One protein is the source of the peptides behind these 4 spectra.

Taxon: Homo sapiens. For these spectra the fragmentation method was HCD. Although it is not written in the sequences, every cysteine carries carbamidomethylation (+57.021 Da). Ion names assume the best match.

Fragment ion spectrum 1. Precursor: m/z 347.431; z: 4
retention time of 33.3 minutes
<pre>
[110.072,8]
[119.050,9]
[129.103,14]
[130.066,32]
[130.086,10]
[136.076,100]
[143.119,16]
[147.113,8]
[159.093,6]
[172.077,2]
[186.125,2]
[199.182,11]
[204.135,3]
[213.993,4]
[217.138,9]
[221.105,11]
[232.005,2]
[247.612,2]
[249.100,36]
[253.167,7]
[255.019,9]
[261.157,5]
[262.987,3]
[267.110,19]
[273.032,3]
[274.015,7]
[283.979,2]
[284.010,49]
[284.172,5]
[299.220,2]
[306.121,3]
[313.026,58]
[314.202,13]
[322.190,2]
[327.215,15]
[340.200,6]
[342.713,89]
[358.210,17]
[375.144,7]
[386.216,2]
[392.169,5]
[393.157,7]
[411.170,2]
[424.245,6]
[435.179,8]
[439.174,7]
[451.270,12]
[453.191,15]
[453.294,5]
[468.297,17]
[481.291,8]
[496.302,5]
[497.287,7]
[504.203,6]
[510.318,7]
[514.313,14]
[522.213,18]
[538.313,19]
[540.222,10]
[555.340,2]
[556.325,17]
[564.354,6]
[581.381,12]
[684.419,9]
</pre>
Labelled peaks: 136.076 immonium Y; 342.713 y7++; 249.100 b2-H2O; 267.110 b2; 522.213 b4-H2O; 358.210 y4; 327.215 int GLR; 453.191 b3; 514.313 y5; 129.103 y1-H2O; 314.202 y6++; 540.222 b4; 130.086 y1-NH3; 684.419 y7; 110.072 immonium H; 147.113 y1; 435.179 b3-H2O; 497.287 y5-NH3; 424.245 y8++; 159.093 immonium W; 340.200 y4-H2O; 261.157 y3; 204.135 y2; 186.125 y2-H2O
ID: Q(deam)HWSYGLRPGGK [99%]

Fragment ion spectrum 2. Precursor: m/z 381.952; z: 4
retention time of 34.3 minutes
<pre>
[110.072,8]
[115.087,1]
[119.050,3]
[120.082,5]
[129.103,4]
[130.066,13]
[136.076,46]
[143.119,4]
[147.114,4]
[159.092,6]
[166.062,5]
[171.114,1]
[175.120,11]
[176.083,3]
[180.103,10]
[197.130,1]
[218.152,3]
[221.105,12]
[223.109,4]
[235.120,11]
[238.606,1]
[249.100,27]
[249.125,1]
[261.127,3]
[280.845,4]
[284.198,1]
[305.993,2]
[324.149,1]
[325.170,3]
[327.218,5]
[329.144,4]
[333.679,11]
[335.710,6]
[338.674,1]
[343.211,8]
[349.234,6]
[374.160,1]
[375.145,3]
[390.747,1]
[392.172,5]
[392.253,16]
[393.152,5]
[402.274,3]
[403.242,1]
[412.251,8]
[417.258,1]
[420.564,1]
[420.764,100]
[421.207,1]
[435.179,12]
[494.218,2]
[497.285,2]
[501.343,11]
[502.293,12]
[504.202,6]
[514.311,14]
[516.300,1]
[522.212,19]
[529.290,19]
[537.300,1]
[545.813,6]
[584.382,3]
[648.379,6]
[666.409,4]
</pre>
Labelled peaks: 420.764 y8++; 136.076 immonium Y; 249.100 b2; 522.212 b4; 392.253 y7++; 514.311 y5; 221.105 a2; 502.293 y9++; 435.179 b3; 175.120 y1; 110.072 immonium H; 343.211 y3-NH3; 412.251 y8-NH3++; 504.202 b4-H2O; 545.813 y10++; 159.092 immonium W; 335.710 y6++; 327.218 int GLR; 143.119 int GL-CO; 280.845 y8+++; 494.218 a4; 497.285 y5-NH3; 417.258 y4; 171.114 int GL; 324.149 int HW; 421.207 int SYGL; 537.300 y10-NH3++
ID: (pyro)-QHWSYGLRPGGKR [99%]

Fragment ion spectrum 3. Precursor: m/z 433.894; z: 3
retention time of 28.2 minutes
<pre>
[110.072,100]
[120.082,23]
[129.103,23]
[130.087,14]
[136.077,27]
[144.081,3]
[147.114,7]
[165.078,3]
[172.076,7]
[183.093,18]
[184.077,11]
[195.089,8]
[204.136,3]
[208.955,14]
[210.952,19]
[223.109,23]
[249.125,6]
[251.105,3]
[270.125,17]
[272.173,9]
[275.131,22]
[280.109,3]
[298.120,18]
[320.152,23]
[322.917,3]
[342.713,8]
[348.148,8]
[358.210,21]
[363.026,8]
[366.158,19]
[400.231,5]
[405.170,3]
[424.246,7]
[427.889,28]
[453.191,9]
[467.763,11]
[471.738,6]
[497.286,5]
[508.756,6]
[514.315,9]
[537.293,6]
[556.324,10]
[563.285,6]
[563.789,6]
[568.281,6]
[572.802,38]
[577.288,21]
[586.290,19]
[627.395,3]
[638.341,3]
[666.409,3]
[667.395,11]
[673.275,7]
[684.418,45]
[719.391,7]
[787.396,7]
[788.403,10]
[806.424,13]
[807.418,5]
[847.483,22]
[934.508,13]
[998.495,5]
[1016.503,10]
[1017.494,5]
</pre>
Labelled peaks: 110.072 immonium H; 684.418 y7; 427.889 precursor-H2O+++; 136.077 immonium Y; 129.103 y1-H2O; 223.109 int SY-CO; 847.483 y8; 358.210 y4; 577.288 b10++; 366.158 b2; 130.087 y1-NH3; 934.508 y9; 467.763 y9++; 667.395 y7-NH3; 453.191 b3; 514.315 y5; 342.713 y7++; 348.148 b2-H2O; 424.246 y8++; 147.114 y1; 673.275 b5; 471.738 b7++; 568.281 b10-H2O++; 497.286 y5-NH3; 627.395 y6; 204.136 y2; 251.105 int SY
ID: (ac)-HWSYGLRPGGK [99%]

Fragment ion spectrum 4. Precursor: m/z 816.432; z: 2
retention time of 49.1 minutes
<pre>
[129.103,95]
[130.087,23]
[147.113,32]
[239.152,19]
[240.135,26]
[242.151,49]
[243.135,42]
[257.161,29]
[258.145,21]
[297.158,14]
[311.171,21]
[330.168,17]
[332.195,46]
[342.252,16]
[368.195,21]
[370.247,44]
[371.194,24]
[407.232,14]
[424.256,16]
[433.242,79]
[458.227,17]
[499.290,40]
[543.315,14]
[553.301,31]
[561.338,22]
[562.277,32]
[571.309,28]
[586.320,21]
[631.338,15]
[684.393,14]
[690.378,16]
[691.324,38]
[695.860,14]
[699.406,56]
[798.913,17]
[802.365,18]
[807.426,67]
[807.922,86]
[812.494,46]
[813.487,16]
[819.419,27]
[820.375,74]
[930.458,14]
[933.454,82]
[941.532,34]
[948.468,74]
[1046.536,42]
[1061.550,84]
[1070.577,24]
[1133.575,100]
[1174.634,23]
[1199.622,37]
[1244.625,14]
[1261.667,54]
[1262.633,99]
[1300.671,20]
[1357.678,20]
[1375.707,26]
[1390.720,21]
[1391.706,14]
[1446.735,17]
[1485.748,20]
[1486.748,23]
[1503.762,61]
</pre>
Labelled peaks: 1133.575 y10; 1262.633 y11; 129.103 y1-H2O; 807.922 precursor-NH3++; 933.454 y8; 433.242 y4; 820.375 y7; 807.426 precursor-H2O++; 1503.762 y14; 699.406 b7; 242.151 int GAL; 332.195 y3; 812.494 b8; 370.247 b4; 1046.536 y9; 243.135 int LE; 499.290 b5; 691.324 y6; 1199.622 b11; 941.532 b9; 147.113 y1; 562.277 y5; 257.161 b3; 240.135 b3-NH3; 1375.707 y12; 1070.577 b10; 371.194 int GALE; 1486.748 y14-NH3; 130.087 y1-NH3; 586.320 b6; 258.145 y2-NH3; 1485.748 b14; 1357.678 b13; 1300.671 b12; 239.152 b3-H2O; 802.365 y7-H2O; 458.227 y8-H2O++; 330.168 int LES; 1446.735 y13; 342.252 a4
ID: KGALESLIEEETGQK [99%]

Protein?
Progonadoliberin-1 (GNRH1, P01148).

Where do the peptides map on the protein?
QHWSYGLRPGGK (24-35), QHWSYGLRPGGKR (24-36), HWSYGLRPGGK (25-35), KGALESLIEEETGQK (76-90).

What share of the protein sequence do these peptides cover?
Sequence coverage: 28/92 residues, 30%.